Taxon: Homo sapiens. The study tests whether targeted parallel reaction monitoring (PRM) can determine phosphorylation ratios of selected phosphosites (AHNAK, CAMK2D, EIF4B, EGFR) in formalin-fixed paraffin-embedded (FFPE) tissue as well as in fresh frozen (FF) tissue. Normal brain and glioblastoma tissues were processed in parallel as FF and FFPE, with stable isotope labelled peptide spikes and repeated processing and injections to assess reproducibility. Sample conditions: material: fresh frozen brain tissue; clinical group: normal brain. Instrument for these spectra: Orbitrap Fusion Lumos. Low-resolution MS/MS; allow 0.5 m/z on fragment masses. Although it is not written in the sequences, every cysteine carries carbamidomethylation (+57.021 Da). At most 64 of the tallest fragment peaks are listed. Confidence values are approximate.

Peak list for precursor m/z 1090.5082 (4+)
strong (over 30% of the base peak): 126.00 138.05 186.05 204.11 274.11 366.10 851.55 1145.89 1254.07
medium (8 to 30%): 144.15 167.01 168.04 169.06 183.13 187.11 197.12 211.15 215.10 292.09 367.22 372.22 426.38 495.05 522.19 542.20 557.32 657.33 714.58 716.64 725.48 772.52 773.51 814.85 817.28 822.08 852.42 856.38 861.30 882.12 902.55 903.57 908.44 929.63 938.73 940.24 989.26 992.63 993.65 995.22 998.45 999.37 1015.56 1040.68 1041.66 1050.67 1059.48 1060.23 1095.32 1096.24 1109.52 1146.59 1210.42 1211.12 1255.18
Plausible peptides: unidentified
Observed mass: 4358.004 Da